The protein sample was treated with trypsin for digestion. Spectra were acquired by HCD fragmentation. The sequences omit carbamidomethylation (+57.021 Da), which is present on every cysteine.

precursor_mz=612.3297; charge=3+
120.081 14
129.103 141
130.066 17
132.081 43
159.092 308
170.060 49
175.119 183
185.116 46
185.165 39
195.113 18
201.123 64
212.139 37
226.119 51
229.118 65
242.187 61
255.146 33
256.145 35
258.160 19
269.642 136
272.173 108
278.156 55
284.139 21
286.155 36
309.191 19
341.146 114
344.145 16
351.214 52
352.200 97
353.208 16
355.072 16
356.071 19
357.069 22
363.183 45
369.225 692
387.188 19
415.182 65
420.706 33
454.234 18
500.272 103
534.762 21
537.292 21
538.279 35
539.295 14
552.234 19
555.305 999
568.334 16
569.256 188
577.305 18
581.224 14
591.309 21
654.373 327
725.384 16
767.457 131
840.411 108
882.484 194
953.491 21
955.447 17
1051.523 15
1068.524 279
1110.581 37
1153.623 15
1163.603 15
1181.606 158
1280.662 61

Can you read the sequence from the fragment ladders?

From precursor m/z 612.3297 and charge 3+, the neutral mass comes to 1833.967 Da.

y series, reading in from the C-terminus, initial value water plus a proton (19.018):
y1 175.119: +156.101 = R
y2 272.173: +97.054 = P
y3 369.225: +97.052 = P
y4 555.305: +186.080 = W
y5 654.373: +99.068 = V
y6 767.457: +113.084 = L/I
y7 882.484: +115.027 = D
Subtracting the last y ion from MH+: 952.49 = an unread stretch

The b ions, taken from the N-terminus, build up from a proton (1.007):
b2 242.187: +241.180 = a mass that would fit K + L/I
b4 500.272: +258.085 = possibly E + E
b6 725.384: +225.112 = a mass that would fit P + Q
b7 840.411: +115.027 = D
b8 953.491: +113.080 = L/I
b9 1068.524: +115.033 = D
b10 1181.606: +113.082 = L/I

Sequence with mass gaps: [241.180 Da][258.085 Da][225.112 Da]DLDLVWPPR. L stands for leucine or isoleucine, which have the same mass.

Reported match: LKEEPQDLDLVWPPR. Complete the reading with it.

241.180 = LK (calculated 241.179)
258.085 = EE (calculated 258.085)
225.112 = PQ (calculated 225.111)
The peptide's calculated mass is 1833.962 Da.

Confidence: 98%
Annotation: 159.092 = immonium W, 175.119 = y1, 185.116 = y3²⁺, 195.113 = int(PP), 201.123 = int(DL-CO), 226.119 = int(PQ), 229.118 = int(DL), 242.187 = b2, 255.146 = y2-NH3, 256.145 = int(WP-CO), 258.160 = int(VW-CO), 269.642 = y4-NH3²⁺, 272.173 = y2, 278.156 = y4²⁺, 284.139 = int(WP), 286.155 = int(VW), 341.146 = int(PQD), 344.145 = int(DLD), 351.214 = y3-H2O, 352.200 = y3-NH3, 369.225 = y3, 387.188 = int(KEE), 420.706 = b7²⁺, 454.234 = int(PQDL), 500.272 = b4, 534.762 = b9²⁺, 537.292 = y4-H2O, 538.279 = y4-NH3, 555.305 = y4, 569.256 = int(PQDLD), 591.309 = b10²⁺, 654.373 = y5, 725.384 = b6, 767.457 = y6, 840.411 = b7, 882.484 = y7, 953.491 = b8, 1068.524 = b9, 1163.603 = b10-H2O, 1181.606 = b10